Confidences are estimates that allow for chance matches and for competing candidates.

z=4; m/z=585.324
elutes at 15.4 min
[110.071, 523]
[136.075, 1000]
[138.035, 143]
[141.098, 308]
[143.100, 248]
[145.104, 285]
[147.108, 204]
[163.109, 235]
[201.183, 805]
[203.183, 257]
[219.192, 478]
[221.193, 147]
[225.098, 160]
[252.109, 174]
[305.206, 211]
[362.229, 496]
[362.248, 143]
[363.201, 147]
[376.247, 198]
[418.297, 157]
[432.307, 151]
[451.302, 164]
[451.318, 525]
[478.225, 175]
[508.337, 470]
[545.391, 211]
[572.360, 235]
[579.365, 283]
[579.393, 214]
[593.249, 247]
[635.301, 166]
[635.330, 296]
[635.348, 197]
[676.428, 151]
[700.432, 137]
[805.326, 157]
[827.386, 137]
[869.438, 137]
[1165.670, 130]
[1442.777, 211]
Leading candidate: (+304.21)-GPIQLTHNYNYGPAGK(+304.21) (confidence 99%)
Formula: C92[13C]14H164N28[15N]2O29
Intensity explained: 36%
Bonds covered: 8 of 15
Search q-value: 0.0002
Protein: chitinase (Ahy_A01g003889, A0A445EU47)
Position in protein: 200-215
Order taken from the database: P2-I3, L5-N8, Y9-N10, Y11-G12, P13-A14
Marked peaks:
- 451.318: y1 +K(+304.21)
- 508.337: y2 +G
- 676.428: y4 +PA
- 362.229: b1 +(+304.21)-G
- 572.360: b3 +PI
- 700.432: b4 +Q
- 1165.670: b8
- 1442.777: b10 +YN
- 110.071: H immonium
- 136.075: Y immonium

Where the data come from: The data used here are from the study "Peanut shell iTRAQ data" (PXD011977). Source species: Arachis hypogaea. Conditions of this sample: run type: fraction series; material: shell; extract: high-pH reversed-phase peptide fraction; itraq channels: mixed treatment conditions. The digest was prepared with trypsin. Acquisition was done on TripleTOF 5600.